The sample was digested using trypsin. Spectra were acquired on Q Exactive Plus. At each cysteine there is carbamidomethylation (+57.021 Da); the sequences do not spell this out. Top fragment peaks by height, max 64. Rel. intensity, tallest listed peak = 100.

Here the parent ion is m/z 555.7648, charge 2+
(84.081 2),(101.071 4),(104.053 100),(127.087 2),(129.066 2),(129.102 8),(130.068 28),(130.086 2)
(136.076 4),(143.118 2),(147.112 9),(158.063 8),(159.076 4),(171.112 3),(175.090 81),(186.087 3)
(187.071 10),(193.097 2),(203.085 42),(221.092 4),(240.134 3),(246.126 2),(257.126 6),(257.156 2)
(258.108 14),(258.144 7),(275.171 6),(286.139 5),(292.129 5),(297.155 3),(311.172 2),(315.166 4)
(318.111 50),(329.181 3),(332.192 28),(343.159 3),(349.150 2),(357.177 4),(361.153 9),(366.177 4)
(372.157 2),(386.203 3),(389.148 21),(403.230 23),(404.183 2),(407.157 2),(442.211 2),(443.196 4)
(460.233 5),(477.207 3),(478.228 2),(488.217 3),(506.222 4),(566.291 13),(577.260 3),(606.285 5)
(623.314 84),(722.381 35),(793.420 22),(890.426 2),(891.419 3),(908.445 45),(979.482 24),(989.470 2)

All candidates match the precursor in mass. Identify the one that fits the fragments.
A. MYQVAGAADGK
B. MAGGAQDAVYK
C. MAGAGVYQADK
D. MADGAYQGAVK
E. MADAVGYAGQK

Choose E, MADAVGYAGQK. Ion types: b and y; matched: 2 for A, 4 for B, 4 for C, 6 for D and 14 for E.

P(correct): 0.99
Labelled peaks:
M immonium: 104.05
y6: 623.31
a2: 175.09
b3: 318.11
y9: 908.45
b2: 203.09
y7: 722.38
y3: 332.19
y10: 979.48
y4: 403.23
y8: 793.42
b4: 389.15
ADA internal: 258.11
y5: 566.29
AD internal: 187.07
a4: 361.15
y1: 147.11
y1-H2O: 129.10
y2-NH3: 258.14
AGQ internal: 257.13
y2: 275.17
y6-NH3: 606.29
GYA internal: 292.13
DAV internal: 286.14
GY internal: 221.09
Q immonium: 101.07
AD-CO internal: 159.08
Y immonium: 136.08
ADAV internal: 357.18
y3-NH3: 315.17
GQ internal: 186.09
y4-NH3: 386.20
DAVG internal: 343.16
AV internal: 171.11
y9-NH3: 891.42
b5: 488.22
K-NH3 immonium: 84.08
y1-NH3: 130.09
AG internal: 129.07
GYAG internal: 349.15
AV-CO internal: 143.12
GY-CO internal: 193.10